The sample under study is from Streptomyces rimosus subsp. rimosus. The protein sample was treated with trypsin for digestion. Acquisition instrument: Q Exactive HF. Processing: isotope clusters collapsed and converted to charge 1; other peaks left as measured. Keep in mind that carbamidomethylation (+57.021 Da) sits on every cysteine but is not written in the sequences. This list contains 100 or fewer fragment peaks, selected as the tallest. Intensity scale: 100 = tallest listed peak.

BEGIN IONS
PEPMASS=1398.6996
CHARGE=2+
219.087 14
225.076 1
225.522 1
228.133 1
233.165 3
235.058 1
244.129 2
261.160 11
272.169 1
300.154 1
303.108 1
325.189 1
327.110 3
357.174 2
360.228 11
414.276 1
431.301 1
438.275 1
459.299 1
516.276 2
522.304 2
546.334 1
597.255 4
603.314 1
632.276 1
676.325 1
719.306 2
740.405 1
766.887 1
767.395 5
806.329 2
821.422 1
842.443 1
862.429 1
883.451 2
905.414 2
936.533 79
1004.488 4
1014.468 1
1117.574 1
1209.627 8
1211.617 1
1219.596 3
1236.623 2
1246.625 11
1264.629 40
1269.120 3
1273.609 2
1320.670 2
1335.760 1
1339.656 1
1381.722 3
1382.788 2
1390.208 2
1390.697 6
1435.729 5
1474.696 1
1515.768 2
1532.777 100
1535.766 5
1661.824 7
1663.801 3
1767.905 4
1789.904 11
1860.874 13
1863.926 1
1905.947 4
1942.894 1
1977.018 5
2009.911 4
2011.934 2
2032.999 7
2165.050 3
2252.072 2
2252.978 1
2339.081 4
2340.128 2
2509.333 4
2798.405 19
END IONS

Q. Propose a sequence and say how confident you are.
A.
  FLVVSSMGADKEPPEGTDPVFAAYLR - 0.99

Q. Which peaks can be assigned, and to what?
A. a2 at 233.165; DK internal at 244.129; b2 at 261.160; b3 at 360.228; a4 at 431.301; b4 at 459.299; y4 at 522.304; b5 at 546.334; PPEGTD internal at 597.255; y6 at 740.405; y14^2 at 766.887; b8 at 821.422; y8 at 936.533; b11-H2O at 1117.574; y11 at 1209.627; a12 at 1236.623; b12-H2O at 1246.625; b12 at 1264.629; y12-H2O at 1320.670; precursor-NH3^2 at 1390.208; y13 at 1435.729; y14-NH3 at 1515.768; y14 at 1532.777; y15 at 1661.824; y16 at 1789.904; b18 at 1860.874; y19 at 2032.999